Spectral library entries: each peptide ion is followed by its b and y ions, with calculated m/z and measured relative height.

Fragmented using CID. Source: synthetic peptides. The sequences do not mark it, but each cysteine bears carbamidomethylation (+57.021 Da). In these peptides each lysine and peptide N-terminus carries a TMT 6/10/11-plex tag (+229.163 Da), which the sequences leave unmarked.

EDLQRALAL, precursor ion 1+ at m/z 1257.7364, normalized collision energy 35
<peaks>
359.213/100 (b1)
474.240/1100 (b2)
543.361/200 (y5)
587.324/400 (b3)
671.420/1200 (y6)
715.382/1000 (b4)
784.504/10000 (y7)
871.484/1700 (b5)
899.531/4900 (y8)
942.521/700 (b6)
1055.605/1400 (b7)
1126.642/3201 (b8)
</peaks>

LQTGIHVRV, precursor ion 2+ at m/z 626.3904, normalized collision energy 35
<peaks>
274.187/750 (y2)
343.254/3501 (b1)
373.256/1000 (y3)
440.266/5249 (b6^2)
471.313/2500 (b2)
489.800/2749 (b7^2)
510.315/1750 (y4)
567.851/10000 (b8^2)
572.361/3000 (b3)
629.382/750 (b4)
680.420/2000 (y6)
742.466/5249 (b5)
781.468/3000 (y7)
879.525/2749 (b6)
909.526/6001 (y8)
978.593/1500 (b7)
</peaks>

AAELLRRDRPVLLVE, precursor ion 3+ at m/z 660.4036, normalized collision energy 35
<peaks>
301.207/312 (b1)
372.244/625 (b2)
442.282/1250 (b6^2)
473.297/625 (y4)
501.287/3749 (b3)
520.332/2813 (b7^2)
548.827/937 (y9^2)
572.365/4687 (y5)
577.846/10000 (b8^2)
614.371/1563 (b4)
626.878/625 (y10^2)
669.418/625 (y6)
704.423/312 (b10^2)
727.455/937 (b5)
739.962/4687 (y12^2)
810.499/937 (b12^2)
825.519/7812 (y7)
840.002/937 (y14^2)
867.041/937 (b13^2)
883.556/1563 (b6)
916.575/625 (b14^2)
940.546/2813 (y8)
</peaks>

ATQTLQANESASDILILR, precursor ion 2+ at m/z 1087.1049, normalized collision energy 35
<peaks>
401.287/400 (y3)
402.255/800 (b2)
514.371/1200 (y4)
530.314/2400 (b3)
627.455/10000 (y5)
631.361/3601 (b4)
742.482/800 (y6)
744.445/3999 (b5)
829.514/2000 (y7)
872.504/7202 (b6)
886.481/400 (y16^2)
900.551/2000 (y8)
943.541/4800 (b7)
987.583/5601 (y9)
1057.584/2800 (b8)
1116.626/1600 (y10)
1186.627/4800 (b9)
1230.669/5200 (y11)
1273.659/1600 (b10)
1301.706/7202 (y12)
1344.696/1600 (b11)
1429.765/4399 (y13)
1431.728/1200 (b12)
1542.849/3201 (y14)
1546.755/9199 (b13)
1643.896/3601 (y15)
1659.839/1200 (b14)
1771.955/1200 (y16)
1772.923/1600 (b15)
1873.003/2800 (y17)
1886.007/1200 (b16)
1999.091/2000 (b17)
</peaks>

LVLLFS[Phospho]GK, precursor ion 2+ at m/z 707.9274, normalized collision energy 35
<peaks>
343.254/2400 (b1)
376.276/2100 (y1)
430.728/200 (y5^2)
433.297/6099 (y2)
442.323/3601 (b2)
487.270/200 (y6^2)
536.804/200 (y7^2)
555.407/3899 (b3)
600.296/1000 (y3)
668.491/10000 (b4)
747.364/500 (y4)
815.559/2000 (b5)
860.448/900 (y5)
973.532/1300 (y6)
982.558/100 (b6)
1039.579/200 (b7)
1072.600/1000 (y7)
</peaks>

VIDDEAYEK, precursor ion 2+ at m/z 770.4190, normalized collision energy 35
<peaks>
329.239/3401 (b1)
376.276/3000 (y1)
442.323/2100 (b2)
505.318/1600 (y2)
557.350/10000 (b3)
668.382/2300 (y3)
672.377/8301 (b4)
739.419/3899 (y4)
801.419/2600 (b5)
868.461/7202 (y5)
872.456/1801 (b6)
983.488/10000 (y6)
1035.520/1500 (b7)
1098.515/4299 (y7)
1164.562/2200 (b8)
1211.599/4500 (y8)
</peaks>

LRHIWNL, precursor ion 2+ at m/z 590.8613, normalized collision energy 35
<peaks>
246.145/100 (y2)
343.254/200 (b1)
375.253/600 (b4^2)
419.738/100 (y6^2)
432.224/500 (y3)
468.292/2200 (b5^2)
499.355/1400 (b2)
525.314/10000 (b6^2)
545.308/200 (y4)
636.414/200 (b3)
682.367/300 (y5)
749.498/800 (b4)
838.468/300 (y6)
935.578/300 (b5)
</peaks>

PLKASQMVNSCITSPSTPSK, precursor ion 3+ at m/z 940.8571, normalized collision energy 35
<peaks>
331.208/125 (y4^2)
376.276/2250 (y1)
423.250/500 (y6^2)
434.805/125 (b4^2)
440.307/250 (b2)
463.308/375 (y2)
466.766/125 (y7^2)
478.321/375 (b5^2)
517.290/250 (y8^2)
542.350/1000 (b6^2)
560.361/3999 (y3)
573.832/375 (y9^2)
607.870/1750 (b7^2)
657.404/1875 (b8^2)
661.408/1125 (y4)
697.363/125 (y11^2)
714.426/2625 (b9^2)
748.440/1500 (y5)
754.385/500 (y12^2)
757.942/2000 (b10^2)
797.565/875 (b3)
803.919/625 (y13^2)
837.957/4500 (b11^2)
845.493/10000 (y6)
868.602/1125 (b4)
869.439/1500 (y14^2)
894.499/5752 (b12^2)
932.525/2250 (y7)
933.469/375 (y15^2)
945.023/375 (b13^2)
955.634/375 (b5)
976.985/750 (y16^2)
988.539/5127 (b14^2)
1033.573/4375 (y8)
1037.065/250 (b15^2)
1080.582/875 (b16^2)
1083.693/875 (b6)
1131.105/1875 (b17^2)
1146.657/1000 (y9)
1179.632/250 (b18^2)
1191.132/125 (y18^2)
1214.733/875 (b7)
1223.148/1375 (b19^2)
1247.674/375 (y19^2)
1306.687/625 (y10)
1313.802/875 (b8)
1393.719/250 (y11)
1427.844/375 (b9)
1507.762/625 (y12)
1514.876/125 (b10)
1737.871/125 (y14)
1787.991/250 (b12)
1976.071/125 (b14)
</peaks>

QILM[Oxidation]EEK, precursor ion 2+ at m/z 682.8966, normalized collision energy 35
<peaks>
358.229/8198 (b1)
376.276/8901 (y1)
447.744/500 (y5^2)
471.313/10000 (b2)
504.286/1300 (y6^2)
505.318/6899 (y2)
584.397/8301 (b3)
634.361/4399 (y3)
731.432/2500 (b4)
781.396/3799 (y4)
860.475/4199 (b5)
894.480/5498 (y5)
989.518/4700 (b6)
1007.564/4600 (y6)
</peaks>

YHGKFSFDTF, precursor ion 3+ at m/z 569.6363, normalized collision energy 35
<peaks>
166.086/385 (y1)
265.650/192 (b2^2)
267.134/961 (y2)
382.161/192 (y3)
393.234/577 (b1)
472.790/1539 (b4^2)
529.229/577 (y4)
530.292/1154 (b2)
546.324/1923 (b5^2)
560.797/2500 (y7^2)
589.308/385 (y8^2)
589.840/2500 (b6^2)
657.838/577 (y9^2)
663.374/3462 (b7^2)
720.887/10000 (b8^2)
763.330/192 (y6)
771.411/2308 (b9^2)
</peaks>